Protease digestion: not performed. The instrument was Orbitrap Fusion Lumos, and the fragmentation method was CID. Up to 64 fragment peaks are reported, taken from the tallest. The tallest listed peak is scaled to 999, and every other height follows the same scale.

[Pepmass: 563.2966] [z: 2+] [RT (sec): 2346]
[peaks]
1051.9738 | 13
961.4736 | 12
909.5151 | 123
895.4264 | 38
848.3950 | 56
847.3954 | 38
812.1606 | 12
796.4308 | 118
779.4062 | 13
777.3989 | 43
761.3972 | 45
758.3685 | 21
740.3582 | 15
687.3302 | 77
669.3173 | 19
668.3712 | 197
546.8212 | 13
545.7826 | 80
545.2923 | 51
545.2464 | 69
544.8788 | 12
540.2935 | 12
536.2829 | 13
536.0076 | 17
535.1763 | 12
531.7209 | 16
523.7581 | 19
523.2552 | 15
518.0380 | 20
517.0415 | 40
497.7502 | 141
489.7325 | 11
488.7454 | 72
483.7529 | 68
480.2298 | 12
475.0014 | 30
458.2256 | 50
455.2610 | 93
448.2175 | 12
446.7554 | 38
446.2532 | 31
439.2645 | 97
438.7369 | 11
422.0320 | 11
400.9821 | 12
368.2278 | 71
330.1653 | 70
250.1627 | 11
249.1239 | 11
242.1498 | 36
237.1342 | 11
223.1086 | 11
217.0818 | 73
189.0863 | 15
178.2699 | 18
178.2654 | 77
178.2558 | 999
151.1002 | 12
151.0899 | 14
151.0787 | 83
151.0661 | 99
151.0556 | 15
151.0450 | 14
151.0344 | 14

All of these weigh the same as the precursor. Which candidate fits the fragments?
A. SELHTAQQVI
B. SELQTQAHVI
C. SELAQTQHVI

Option B. Matched b and y ions per candidate: 8 for A, 14 for B and 10 for C.

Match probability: 99%
Labelled peaks: 368.2278: y3 +HVI, 439.2645: y4 +A, 668.3712: y6 +TQ, 796.4308: y7 +Q, 909.5151: y8 +L, 455.2610: y8 2+, 217.0818: b2 +SE, 330.1653: b3 +L, 458.2256: b4 +Q, 687.3302: b6 +TQ, 758.3685: b7 +A, 895.4264: b8 +H, 448.2175: b8 2+, 497.7502: b9 2+ +V, 779.4062: y7-NH3, 446.2532: y8-H2O 2+, 669.3173: b6-H2O, 740.3582: b7-H2O, 488.7454: b9-H2O 2+, 189.0863: a2